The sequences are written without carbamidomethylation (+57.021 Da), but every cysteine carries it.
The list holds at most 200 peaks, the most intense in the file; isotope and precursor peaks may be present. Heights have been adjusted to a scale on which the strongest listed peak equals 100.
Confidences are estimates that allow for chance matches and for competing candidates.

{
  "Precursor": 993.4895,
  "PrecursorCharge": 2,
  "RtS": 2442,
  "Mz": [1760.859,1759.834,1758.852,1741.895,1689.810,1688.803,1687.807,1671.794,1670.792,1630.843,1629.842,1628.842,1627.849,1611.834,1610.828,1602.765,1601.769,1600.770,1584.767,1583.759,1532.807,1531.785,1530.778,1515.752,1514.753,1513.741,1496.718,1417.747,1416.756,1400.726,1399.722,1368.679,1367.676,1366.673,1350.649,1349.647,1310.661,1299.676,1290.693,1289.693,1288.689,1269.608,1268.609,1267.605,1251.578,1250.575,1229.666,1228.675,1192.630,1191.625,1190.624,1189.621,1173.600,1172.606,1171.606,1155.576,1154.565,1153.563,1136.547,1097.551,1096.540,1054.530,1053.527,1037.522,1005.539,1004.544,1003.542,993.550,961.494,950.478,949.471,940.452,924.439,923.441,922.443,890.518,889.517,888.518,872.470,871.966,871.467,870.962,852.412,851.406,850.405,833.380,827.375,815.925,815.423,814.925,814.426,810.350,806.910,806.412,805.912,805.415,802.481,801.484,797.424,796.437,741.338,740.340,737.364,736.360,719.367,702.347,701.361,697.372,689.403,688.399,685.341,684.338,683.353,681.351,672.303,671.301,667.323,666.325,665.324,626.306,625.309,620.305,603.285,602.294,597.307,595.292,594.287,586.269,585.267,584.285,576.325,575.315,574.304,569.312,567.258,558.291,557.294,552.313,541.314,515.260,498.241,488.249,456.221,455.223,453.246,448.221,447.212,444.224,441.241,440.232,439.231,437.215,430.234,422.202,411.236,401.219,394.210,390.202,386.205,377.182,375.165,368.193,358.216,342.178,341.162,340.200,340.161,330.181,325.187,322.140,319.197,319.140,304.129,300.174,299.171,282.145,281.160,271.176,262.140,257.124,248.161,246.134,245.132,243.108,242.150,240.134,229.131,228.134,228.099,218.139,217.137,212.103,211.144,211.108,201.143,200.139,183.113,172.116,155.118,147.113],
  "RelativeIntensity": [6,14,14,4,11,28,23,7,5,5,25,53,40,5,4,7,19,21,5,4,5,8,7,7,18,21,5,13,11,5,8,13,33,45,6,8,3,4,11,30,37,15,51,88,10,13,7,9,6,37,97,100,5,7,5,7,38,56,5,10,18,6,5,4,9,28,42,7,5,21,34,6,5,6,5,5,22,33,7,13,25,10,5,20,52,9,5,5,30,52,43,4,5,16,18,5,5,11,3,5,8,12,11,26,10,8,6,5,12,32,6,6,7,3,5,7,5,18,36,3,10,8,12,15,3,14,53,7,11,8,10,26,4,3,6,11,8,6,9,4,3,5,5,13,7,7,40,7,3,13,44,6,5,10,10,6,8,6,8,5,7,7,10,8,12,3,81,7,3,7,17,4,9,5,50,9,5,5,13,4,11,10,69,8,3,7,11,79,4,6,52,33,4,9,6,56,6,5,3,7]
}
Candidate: NLASSFVNGFVNAAFGQDK [0.99]
Modifications: none
Formula: C89H132N24O28
Calculated monoisotopic mass: 1984.9643 Da
Mass error: +0.1 ppm
Taxon: Homo sapiens
Peak annotations:
y1 147.113
a2 200.139
a2 M+1 201.143
b2-NH3 211.108
b2 228.134
internal NAA 257.124
y2 262.140
a3 271.176
b3-H2O 281.160
b3-NH3 282.145
b3 299.171
b3 M+1 300.174
internal SSF-H2O 304.129
internal NGF 319.140
internal SSF 322.140
b4-H2O 368.193
b4 386.205
y3 390.202
internal SFVN 448.221
b5-H2O 455.223
y5 594.287
y5 M+1 595.292
b6-H2O 602.294
b6 620.305
y6 665.324
y6 M+1 666.325
y6 M+2 667.323
b7-H2O 701.361
b7-NH3 702.347
b7 719.367
y7 736.360
y7 M+1 737.364
y8-NH3 833.380
y8 850.405
y8 M+1 851.406
y8 M+2 852.412
y9 949.471
y9 M+1 950.478
y10 1096.540
y11-NH3 1136.547
y11 1153.563
y11 M+1 1154.565
y11 M+2 1155.576
y12-NH3 1250.575
y12-NH3 M+1 1251.578
y12 1267.605
y12 M+1 1268.609
y12 M+2 1269.608
y13-NH3 1349.647
y13-NH3 M+1 1350.649
y13 1366.673
y13 M+1 1367.676
y13 M+2 1368.679
y14-NH3 1496.718
y14 1513.741
y14 M+1 1514.753
y14 M+2 1515.752
y15-NH3 1583.759
y15-NH3 M+1 1584.767
y15 1600.770
y15 M+1 1601.769
y15 M+2 1602.765
y16-NH3 1670.792
y16-NH3 M+1 1671.794
y16 1687.807
y16 M+1 1688.803
y16 M+2 1689.810
y17 1758.852
Apparently also in the isolation window: MLLPNQVWDSIIQQATK [z=2] - b2 245.132, y2 248.161, y3 319.197, b3 358.216, b5 569.312, y5 575.315, y6 688.399, b6 697.372, b7 796.437, y7 801.484, y8 888.518, y9 1003.542, b9 1097.551, y10 1189.621, y11 1288.689, y14 1627.849

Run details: The specimen is from Homo sapiens. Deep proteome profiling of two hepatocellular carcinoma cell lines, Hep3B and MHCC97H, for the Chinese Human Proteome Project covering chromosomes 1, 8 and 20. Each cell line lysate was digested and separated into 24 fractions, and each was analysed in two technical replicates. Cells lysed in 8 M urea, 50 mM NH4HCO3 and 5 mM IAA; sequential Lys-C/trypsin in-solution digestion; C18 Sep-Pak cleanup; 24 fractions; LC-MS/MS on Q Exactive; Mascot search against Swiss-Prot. Sample conditions: run type: fraction series; strain: Hep3B; material: cells; health: hepatocellular carcinoma; method: Q Exactive, data-dependent LC-MS/MS; fraction: fraction 21. The data were collected using HCD fragmentation.